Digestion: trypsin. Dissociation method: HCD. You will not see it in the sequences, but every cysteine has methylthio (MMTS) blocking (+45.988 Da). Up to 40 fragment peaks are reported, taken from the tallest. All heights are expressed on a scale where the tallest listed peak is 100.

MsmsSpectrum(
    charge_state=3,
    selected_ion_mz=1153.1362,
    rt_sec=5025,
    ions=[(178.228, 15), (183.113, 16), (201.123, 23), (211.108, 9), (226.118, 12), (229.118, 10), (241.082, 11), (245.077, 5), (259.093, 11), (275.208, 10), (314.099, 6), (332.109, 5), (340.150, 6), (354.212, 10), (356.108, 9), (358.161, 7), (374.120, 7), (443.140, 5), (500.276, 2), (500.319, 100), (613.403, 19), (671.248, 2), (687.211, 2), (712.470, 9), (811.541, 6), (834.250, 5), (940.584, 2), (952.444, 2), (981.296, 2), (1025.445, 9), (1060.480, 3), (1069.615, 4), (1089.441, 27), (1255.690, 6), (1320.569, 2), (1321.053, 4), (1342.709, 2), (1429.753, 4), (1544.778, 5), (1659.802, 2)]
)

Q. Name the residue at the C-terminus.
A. Residue: lysine (K).

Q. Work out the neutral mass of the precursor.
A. 3456.387 Da; that is (m/z − 1.00728) times 3.

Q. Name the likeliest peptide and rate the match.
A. EVEEDSEDEEM(+15.99)SEDEDDSSGEEEVVIPQKK, near certain, 99%

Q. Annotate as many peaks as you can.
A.
m/z 500.319: y4
m/z 201.123: a2
m/z 613.403: y5
m/z 226.118: int. PQ
m/z 241.082: int. EE-18
m/z 259.093: int. EE
m/z 275.208: y2
m/z 229.118: b2
m/z 354.212: int. PQK
m/z 356.108: int. EED-18
m/z 712.470: y6
m/z 211.108: b2-18
m/z 374.120: int. EED
m/z 358.161: b3
m/z 340.150: b3-18
m/z 1255.690: y11
m/z 314.099: int. EDS-18
m/z 811.541: y7
m/z 245.077: int. ED
m/z 332.109: int. EDS
m/z 1544.778: y14
m/z 1429.753: y13
m/z 1060.480: y19^2+
m/z 1659.802: y15
m/z 940.584: y8
m/z 1342.709: y12
m/z 671.248: b6-18
m/z 952.444: y17^2+

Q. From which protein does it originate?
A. Nucleolin (Ncl, P09405), residues 23 to 52.